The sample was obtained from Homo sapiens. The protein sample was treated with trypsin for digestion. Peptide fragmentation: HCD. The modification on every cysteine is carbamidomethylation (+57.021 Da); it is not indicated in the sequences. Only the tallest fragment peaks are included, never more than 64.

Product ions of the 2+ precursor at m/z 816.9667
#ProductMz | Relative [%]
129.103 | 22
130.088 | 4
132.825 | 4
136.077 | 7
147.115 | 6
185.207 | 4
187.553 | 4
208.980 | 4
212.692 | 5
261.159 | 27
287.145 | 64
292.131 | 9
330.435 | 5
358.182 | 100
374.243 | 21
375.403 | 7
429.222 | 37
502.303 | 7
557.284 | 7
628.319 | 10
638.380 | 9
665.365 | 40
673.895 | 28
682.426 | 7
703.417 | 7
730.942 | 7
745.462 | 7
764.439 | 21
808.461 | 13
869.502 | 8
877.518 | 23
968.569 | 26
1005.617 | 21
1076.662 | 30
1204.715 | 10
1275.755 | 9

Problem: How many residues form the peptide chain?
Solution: Residues: 14.

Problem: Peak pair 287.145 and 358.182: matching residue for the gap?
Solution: The difference is 71.037, which corresponds to alanine (A), residue mass 71.037.

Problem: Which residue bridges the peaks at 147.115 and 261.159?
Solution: The spacing of 114.044 matches asparagine (N), whose residue mass is 114.043.

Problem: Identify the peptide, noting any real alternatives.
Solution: [Acetyl]-MIAAQAKLVYQLNK - 99%

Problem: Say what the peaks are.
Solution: 358.182 [b(3)], 287.145 [b(2)], 665.365 [y(5)], 429.222 [b(4)], 1076.662 [y(9)], 673.895 [y(12)²⁺], 261.159 [y(2)], 968.569 [b(9)], 877.518 [y(7)], 129.103 [y(1)-H2O], 374.243 [y(3)], 1005.617 [y(8)], 764.439 [y(6)], 808.461 [parent-NH3²⁺], 628.319 [b(6)], 1204.715 [y(10)], 1275.755 [y(11)], 292.131 [int YQ], 638.380 [y(11)²⁺], 869.502 [b(8)], 136.077 [imm(Y)], 557.284 [b(5)], 502.303 [y(4)], 147.115 [y(1)], 130.088 [y(1)-NH3]

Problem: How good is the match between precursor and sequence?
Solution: The error is +7.3 ppm, given a calculated m/z of 816.9607.

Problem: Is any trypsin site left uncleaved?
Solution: 1 altogether: after K7.